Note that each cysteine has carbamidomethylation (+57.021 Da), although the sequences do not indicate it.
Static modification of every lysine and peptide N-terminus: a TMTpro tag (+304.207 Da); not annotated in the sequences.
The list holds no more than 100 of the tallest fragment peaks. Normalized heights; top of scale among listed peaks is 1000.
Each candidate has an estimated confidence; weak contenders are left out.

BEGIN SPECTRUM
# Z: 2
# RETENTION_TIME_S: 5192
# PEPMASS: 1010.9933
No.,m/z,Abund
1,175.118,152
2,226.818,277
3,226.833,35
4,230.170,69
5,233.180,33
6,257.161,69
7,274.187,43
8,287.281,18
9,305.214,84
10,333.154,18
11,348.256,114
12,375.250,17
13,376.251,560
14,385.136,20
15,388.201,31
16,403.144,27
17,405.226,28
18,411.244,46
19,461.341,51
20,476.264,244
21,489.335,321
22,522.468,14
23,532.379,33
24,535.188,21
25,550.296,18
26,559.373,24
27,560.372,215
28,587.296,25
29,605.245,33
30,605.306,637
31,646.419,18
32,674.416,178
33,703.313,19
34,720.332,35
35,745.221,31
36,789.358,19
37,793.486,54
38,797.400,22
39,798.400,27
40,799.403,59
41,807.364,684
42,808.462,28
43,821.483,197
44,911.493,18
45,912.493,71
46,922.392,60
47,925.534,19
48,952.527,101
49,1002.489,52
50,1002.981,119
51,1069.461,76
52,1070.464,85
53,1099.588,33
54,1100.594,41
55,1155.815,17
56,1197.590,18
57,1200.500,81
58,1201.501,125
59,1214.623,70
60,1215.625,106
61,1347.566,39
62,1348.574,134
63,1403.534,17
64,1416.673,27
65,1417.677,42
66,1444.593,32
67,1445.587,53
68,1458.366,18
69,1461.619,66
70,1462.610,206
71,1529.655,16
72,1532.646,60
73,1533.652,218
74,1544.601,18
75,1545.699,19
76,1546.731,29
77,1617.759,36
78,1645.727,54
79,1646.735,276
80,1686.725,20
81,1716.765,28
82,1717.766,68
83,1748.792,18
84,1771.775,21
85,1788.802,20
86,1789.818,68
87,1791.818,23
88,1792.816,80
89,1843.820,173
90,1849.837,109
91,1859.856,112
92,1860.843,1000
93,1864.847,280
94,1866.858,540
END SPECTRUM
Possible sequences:
* ALANFMFDSDEAMVR - 99%
Modified residues: only the fixed ones | Molecular formula: C82[13C]7H138N20[15N]2O27S2 | Calculated mass: 2019.9719 Da | Matched intensity: 50% | Bond coverage: 14 of 14 | Residues whose order the peaks leave open: none
Identified fragments: 175.12 (y1+), 274.19 (y2+), 405.23 (y3+), 476.26 (y4+), 605.31 (y5+), 720.33 (y6+), 807.36 (y7+), 922.39 (y8+), 1069.46 (y9+), 1200.50 (y10+), 1347.57 (y11+), 1461.62 (y12+), 1532.65 (y13+), 1645.73 (y14+), 376.25 (b1+), 489.34 (b2+), 560.37 (b3+), 674.42 (b4+), 821.48 (b5+), 952.53 (b6+), 1099.59 (b7+), 1214.62 (b8+), 1416.67 (b10+), 257.16 (y2-NH3+), 388.20 (y3-NH3+), 587.30 (y5-H2O+), 703.31 (y6-NH3+), 789.36 (y7-H2O+), 1444.59 (y12-NH3+), 1197.59 (b8-NH3+), 348.26 (a1+), 461.34 (a2+), 532.38 (a3+), 646.42 (a4+), 793.49 (a5+), 333.15 (int ANF), 403.14 (int SDEA), 305.21 (intact tag), 1070.46 (y9+ isotope), 1100.59 (b7+ isotope), 1417.68 (b10+ isotope), 1445.59 (y12-NH3+ isotope)

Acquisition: Protease for the digest: trypsin. MS used: Orbitrap Fusion Lumos.